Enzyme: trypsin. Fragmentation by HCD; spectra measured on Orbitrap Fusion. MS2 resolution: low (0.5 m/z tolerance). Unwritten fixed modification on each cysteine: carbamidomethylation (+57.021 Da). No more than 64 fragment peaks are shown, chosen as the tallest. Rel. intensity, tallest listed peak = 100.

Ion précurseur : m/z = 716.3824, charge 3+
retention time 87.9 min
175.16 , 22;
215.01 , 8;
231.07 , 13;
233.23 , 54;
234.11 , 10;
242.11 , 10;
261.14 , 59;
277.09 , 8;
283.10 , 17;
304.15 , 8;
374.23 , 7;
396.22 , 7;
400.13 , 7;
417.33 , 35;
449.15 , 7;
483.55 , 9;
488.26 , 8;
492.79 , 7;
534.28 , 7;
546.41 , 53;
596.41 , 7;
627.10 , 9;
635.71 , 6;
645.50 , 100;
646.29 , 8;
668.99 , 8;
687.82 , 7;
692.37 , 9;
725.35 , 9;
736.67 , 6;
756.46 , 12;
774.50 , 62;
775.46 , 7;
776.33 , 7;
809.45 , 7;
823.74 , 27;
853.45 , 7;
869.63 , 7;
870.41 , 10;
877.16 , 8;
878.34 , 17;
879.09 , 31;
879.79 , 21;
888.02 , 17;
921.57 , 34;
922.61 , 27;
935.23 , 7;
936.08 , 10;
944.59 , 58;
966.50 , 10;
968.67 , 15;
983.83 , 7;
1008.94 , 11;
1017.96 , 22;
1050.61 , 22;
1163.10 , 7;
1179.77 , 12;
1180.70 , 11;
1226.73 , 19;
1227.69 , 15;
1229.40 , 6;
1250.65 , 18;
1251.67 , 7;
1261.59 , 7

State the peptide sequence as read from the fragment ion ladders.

The precursor has m/z 716.3824 and charge 3+, which gives a neutral mass of 2146.125 Da.

y series (read from the C-terminus; start 19.018, water plus a proton):
y1 175.16: +156.14 = R
y2 304.15: +128.99 = E
y3 417.33: +113.18 = L/I
y4 546.41: +129.08 = E
y5 645.50: +99.09 = V
y6 774.50: +129.00 = E
y7 921.57: +147.07 = F
y8 1050.61: +129.04 = E
y9 1179.77: +129.16 = E
y10 1250.65: +70.88 = A
From the last y ion up to MH+: 896.48 = an unread stretch

Take a proton (1.007) as the start and read the b series from the N-terminus:
b2 261.14: +260.13 = a gap that could be E + M, or F + L/I, or L/I + M(+15.99), or P + Y
b3 374.23: +113.09 = L/I
b? 968.67: +594.44 = an unread stretch
b? 1226.73: +258.06 = tentatively E + E

The complement of y 1250.65 lies 523.26 from b 374.23: an unread stretch

Reading, N- to C-terminus: <gap 260.13>L<gap 523.26>AEEFEVELER (unresolved stretches are given as masses). L is written for L/I.

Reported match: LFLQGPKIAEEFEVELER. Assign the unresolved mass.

260.13: LF, 260.152 by calculation
523.26: QGPKI, 523.312 by calculation
Its calculated mass is 2146.131 Da, and the precursor gives 2146.125.

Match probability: 0.99
Labelled peaks: 175.16 = y1+, 233.23 = a2+, 261.14 = b2+, 304.15 = y2+, 374.23 = b3+, 417.33 = y3+, 546.41 = y4+, 645.50 = y5+, 756.46 = y6-H2O+, 774.50 = y6+, 775.46 = y6+ isotope, 823.74 = y14++, 869.63 = a8+, 921.57 = y7+, 935.23 = y16-H2O++, 968.67 = b9+, 1017.96 = y17++, 1050.61 = y8+, 1179.77 = y9+, 1180.70 = y9+ isotope, 1226.73 = b11+, 1227.69 = b11+ isotope, 1250.65 = y10+, 1251.67 = y10+ isotope